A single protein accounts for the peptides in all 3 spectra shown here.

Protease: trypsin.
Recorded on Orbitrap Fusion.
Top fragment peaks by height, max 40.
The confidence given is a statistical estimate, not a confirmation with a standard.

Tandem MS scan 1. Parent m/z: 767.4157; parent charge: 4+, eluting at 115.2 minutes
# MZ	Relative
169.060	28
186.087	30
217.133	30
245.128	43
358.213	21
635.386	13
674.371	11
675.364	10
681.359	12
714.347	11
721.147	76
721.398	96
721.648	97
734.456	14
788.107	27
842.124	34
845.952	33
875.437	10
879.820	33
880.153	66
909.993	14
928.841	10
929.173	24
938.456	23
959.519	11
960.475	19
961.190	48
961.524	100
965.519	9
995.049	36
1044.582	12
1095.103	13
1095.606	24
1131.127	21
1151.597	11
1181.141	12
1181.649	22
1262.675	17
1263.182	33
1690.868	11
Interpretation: GQPFIYTATVAVKPEVTLGEYKGLEVEK - 99%
Annotation: 169.06 b2-NH3; 186.09 b2; 358.21 int(PFI); 674.37 y6; 721.15 y26 4+; 721.40 y26 4+ 13C; 721.65 y26 4+ 13C2; 842.12 y23 3+; 845.95 y15 2+; 879.82 y24 3+; 880.15 y24 3+ 13C; 909.99 y16 2+; 928.84 y25 3+; 929.17 y25 3+ 13C; 959.52 y17 2+; 961.19 y26 3+; 961.52 y26 3+ 13C; 965.52 y8; 995.05 y18 2+; 1044.58 y19 2+; 1095.10 y20 2+; 1095.61 y20 2+ 13C; 1151.60 y10; 1181.14 y22 2+; 1181.65 y22 2+ 13C; 1262.68 y23 2+; 1263.18 y23 2+ 13C; 1690.87 y15

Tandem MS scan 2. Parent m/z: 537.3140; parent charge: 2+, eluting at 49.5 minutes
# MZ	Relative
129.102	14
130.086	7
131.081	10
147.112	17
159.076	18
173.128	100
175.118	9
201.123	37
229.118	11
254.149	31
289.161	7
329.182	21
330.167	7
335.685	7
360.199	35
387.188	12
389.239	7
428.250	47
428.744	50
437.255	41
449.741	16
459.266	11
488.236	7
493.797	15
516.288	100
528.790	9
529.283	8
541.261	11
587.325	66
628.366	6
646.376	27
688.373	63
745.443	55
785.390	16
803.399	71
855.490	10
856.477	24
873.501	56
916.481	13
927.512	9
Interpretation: SLQVEKLEK - 99%
Annotation: 129.10 y1-H2O; 130.09 y1-NH3; 147.11 y1; 173.13 a2; 201.12 b2; 229.12 int(VE); 329.18 b3; 389.24 y3; 428.25 b4; 428.74 y7-NH3 2+; 437.26 y7 2+; 493.80 y8 2+; 628.37 y5-H2O; 646.38 y5; 745.44 y6; 855.49 y7-H2O; 856.48 y7-NH3; 873.50 y7; 927.51 b8

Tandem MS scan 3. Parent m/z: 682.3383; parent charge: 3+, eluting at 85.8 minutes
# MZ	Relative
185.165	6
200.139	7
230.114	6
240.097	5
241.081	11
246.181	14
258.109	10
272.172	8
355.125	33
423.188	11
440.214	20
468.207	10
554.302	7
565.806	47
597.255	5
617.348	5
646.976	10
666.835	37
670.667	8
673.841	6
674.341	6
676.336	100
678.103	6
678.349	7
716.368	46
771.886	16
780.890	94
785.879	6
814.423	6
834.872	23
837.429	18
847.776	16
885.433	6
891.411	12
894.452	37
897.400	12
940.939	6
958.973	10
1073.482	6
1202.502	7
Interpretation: QENIEVSDERLDEEIVK - 99%
Annotation: 230.11 a2; 240.10 b2-H2O; 241.08 b2-NH3; 246.18 y2; 258.11 b2; 355.13 b3-NH3; 468.21 b4-NH3; 565.81 y9 2+; 597.26 b5-NH3; 617.35 y5; 666.84 y11 2+; 676.34 precursor-H2O 3+; 716.37 y12 2+; 771.89 y13-H2O 2+; 780.89 y13 2+; 834.87 b14-H2O 2+; 837.43 y14 2+; 891.41 b15-H2O 2+; 894.45 y15 2+; 897.40 b8-H2O; 940.94 b16-H2O 2+; 958.97 y16 2+

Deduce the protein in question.
Trigger factor (tig, C0D191, [Clostridium] asparagiforme).

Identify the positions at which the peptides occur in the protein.
SLQVEKLEK (2-10), GQPFIYTATVAVKPEVTLGEYKGLEVEK (101-128), QENIEVSDERLDEEIVK (368-384).

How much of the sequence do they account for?
The peptides include 54 of the 428 residues of the protein (13%).